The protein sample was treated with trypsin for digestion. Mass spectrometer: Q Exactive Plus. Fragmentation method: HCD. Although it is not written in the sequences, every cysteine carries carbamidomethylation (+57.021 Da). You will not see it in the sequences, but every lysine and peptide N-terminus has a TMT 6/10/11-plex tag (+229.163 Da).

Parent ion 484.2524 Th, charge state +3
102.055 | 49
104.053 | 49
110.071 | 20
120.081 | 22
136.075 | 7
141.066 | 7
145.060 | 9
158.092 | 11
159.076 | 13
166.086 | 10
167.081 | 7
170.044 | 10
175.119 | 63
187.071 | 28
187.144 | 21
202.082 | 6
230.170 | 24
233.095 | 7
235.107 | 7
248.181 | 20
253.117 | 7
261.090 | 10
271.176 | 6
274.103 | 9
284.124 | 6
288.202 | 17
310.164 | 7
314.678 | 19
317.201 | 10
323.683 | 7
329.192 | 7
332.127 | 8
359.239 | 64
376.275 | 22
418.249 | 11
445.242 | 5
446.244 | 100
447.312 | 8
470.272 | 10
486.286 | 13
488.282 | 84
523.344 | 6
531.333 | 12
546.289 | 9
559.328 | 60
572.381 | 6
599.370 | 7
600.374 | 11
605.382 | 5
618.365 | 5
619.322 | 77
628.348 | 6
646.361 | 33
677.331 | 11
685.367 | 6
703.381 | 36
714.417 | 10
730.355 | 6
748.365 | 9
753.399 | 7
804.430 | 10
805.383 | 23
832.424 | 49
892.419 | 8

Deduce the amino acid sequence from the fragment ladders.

The precursor sits at m/z 484.2524 with charge 3+, so the neutral mass is 1449.735 Da.

y ladder, read from the C-terminal end, beginning with water plus a proton (19.018):
y1 175.119: +156.101 = R
y2 288.202: +113.083 = L/I
y3 359.239: +71.037 = A
y4 488.282: +129.043 = E
y5 619.322: +131.040 = M
y6 748.365: +129.043 = E
y7 805.383: +57.018 = G
y8 892.419: +87.036 = S
Step from the last y ion to MH+: 558.32 = a gap that this step does not resolve

The b ladder begins at 1.007 (a proton) and is read from the N-terminus:
b1 317.201: +316.194 = S with the terminal +229.16
b2 446.244: +129.043 = E
b3 559.328: +113.084 = L/I
b4 646.361: +87.033 = S
b5 703.381: +57.020 = G
b6 832.424: +129.043 = E

This spectrum was matched to SELSGEMEAIR, which has a computed mass of 1449.734 Da. The ladders do not distinguish L from I.

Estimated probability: 99%
Fragment annotation: y1 175.119, y2 288.202, y3 359.239, y4 488.282, y5 619.322, y5 2+ 310.164, y6 748.365, y7 805.383, y8 892.419, b1 317.201, b2 446.244, b3 559.328, b4 646.361, b5 703.381, b6 832.424, y1-NH3 158.092, y2-NH3 271.176, y4-H2O 470.272, y6-H2O 730.355, b4-H2O 628.348, b5-H2O 685.367, a2 418.249, a3 531.333, a4 618.365, a6 804.430, int. SG 145.060, int. GE-CO 159.076, int. GE 187.071, int. EM-CO 233.095, int. EM 261.090, int. SGE 274.103, int. MEA 332.127, immonium E 102.055, immonium M 104.053, cleaved tag 230.170